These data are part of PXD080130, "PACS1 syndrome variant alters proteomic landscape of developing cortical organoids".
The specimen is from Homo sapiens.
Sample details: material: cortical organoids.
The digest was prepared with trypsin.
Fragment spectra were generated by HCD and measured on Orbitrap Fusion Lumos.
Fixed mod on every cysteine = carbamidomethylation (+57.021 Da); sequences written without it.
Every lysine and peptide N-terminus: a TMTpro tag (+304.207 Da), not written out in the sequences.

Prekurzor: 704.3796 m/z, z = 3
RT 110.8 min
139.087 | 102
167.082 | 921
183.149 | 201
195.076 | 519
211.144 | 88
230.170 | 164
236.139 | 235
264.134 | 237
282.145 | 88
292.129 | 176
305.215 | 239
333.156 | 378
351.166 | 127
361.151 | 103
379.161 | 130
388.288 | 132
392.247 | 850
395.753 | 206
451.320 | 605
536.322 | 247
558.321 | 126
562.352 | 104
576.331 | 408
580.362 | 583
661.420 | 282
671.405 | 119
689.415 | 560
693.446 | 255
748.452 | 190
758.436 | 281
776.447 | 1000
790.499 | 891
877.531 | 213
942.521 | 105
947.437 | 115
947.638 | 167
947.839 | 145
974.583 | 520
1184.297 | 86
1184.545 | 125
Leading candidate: SPSLSPS(+79.97)PPSPLEK (98%)
Modifications: phosphorylation on S7
Elemental formula: C79[13C]14H154N17[15N]4O31P
Precursor error: -1.8 ppm
Explained intensity: 70%
Bonds covered: 11 of 13
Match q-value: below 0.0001
Observed mass: 2110.117 Da
Residues the ladder does not order: P2-S3, P6-S7
Ion assignments:
139.087 | 102 (?)
167.082 | 921 (?)
183.149 | 201 (PL-CO internal)
195.076 | 519 (?)
211.144 | 88 (PL internal)
230.170 | 164 (?)
236.139 | 235 (?)
264.134 | 237 (PPS-H2O internal)
282.145 | 88 (PPS internal)
292.129 | 176 (?)
305.215 | 239 (tag ion)
333.156 | 378 (?)
351.166 | 127 (?)
361.151 | 103 (?)
379.161 | 130 (?)
388.288 | 132 (?)
392.247 | 850 (b1)
395.753 | 206 (y4++)
451.320 | 605 (y1)
536.322 | 247 (y7++)
558.321 | 126 (b3-H2O)
562.352 | 104 (y2-H2O)
576.331 | 408 (b3)
580.362 | 583 (y2)
661.420 | 282 (a4)
671.405 | 119 (b4-H2O)
689.415 | 560 (b4)
693.446 | 255 (y3)
748.452 | 190 (a5)
758.436 | 281 (b5-H2O)
776.447 | 1000 (b5)
790.499 | 891 (y4)
877.531 | 213 (y5)
942.521 | 105 (b7-H3PO4)
947.437 | 115 (?)
947.638 | 167 (?)
947.839 | 145 (?)
974.583 | 520 (y6)
1184.297 | 86 (?)
1184.545 | 125 (?)